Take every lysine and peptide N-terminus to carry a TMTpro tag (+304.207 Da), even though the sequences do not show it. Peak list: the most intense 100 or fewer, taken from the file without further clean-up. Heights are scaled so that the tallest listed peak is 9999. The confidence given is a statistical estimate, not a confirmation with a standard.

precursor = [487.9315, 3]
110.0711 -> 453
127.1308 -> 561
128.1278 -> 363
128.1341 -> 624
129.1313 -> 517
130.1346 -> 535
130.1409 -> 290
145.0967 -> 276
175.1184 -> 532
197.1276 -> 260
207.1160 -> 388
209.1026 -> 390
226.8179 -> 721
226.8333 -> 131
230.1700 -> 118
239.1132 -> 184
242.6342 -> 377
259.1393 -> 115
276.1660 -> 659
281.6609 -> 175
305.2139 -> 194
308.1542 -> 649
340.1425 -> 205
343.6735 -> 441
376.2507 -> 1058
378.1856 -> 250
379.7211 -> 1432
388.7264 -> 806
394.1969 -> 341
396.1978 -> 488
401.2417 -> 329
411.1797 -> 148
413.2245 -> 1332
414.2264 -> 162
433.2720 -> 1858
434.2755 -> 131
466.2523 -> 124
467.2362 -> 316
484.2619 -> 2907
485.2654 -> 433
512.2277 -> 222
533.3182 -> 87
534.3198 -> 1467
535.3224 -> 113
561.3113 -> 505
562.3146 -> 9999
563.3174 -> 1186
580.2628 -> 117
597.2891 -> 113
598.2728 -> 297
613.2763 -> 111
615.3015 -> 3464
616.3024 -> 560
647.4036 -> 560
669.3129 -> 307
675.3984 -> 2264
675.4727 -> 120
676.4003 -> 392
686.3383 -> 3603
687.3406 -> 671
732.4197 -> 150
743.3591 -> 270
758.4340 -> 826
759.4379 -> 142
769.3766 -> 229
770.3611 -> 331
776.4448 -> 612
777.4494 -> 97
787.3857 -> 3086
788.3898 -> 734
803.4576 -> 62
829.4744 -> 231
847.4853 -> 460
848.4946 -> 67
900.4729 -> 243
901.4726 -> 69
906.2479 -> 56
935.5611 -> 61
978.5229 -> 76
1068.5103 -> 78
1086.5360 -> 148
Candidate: AGEITAMAHTR
Confidence: very high, 99%
Modifications: only the fixed ones | Intensity explained: 89% | Observed mass: 1460.773 Da | Order not fixed by the main ion series: none
Peak identities: 110.0711 imm. H; 127.1308 tag reporter; 128.1278 tag reporter; 128.1341 tag reporter; 129.1313 tag reporter; 130.1346 tag reporter; 130.1409 tag reporter; 175.1184 y1; 207.1160 y3^2+; 209.1026 int. AH; 239.1132 int. HT; 242.6342 y4^2+; 259.1393 y2-NH3; 276.1660 y2; 305.2139 whole tag; 308.1542 y5^2+; 340.1425 int. MAH; 343.6735 y6^2+; 376.2507 b1; 394.1969 y7^2+; 396.1978 y3-NH3; 411.1797 int. AMAH; 413.2245 y3; 414.2264 y3 isotope; 433.2720 b2; 434.2755 b2 isotope; 466.2523 y4-H2O; 467.2362 y4-NH3; 484.2619 y4; 485.2654 y4 isotope; 534.3198 a3; 535.3224 a3 isotope; 562.3146 b3; 563.3174 b3 isotope; 597.2891 y5-H2O; 598.2728 y5-NH3; 615.3015 y5; 616.3024 y5 isotope; 647.4036 a4; 669.3129 y6-NH3; 675.3984 b4; 676.4003 b4 isotope; 686.3383 y6; 687.3406 y6 isotope; 758.4340 b5-H2O; 759.4379 b5-H2O isotope; 769.3766 y7-H2O; 770.3611 y7-NH3; 776.4448 b5; 777.4494 b5 isotope; 787.3857 y7; 788.3898 y7 isotope; 829.4744 b6-H2O; 847.4853 b6; 848.4946 b6 isotope; 900.4729 y8; 901.4726 y8 isotope; 978.5229 b7; 1086.5360 y10

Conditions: Protease used: trypsin. Instrument of acquisition: Orbitrap Fusion Lumos.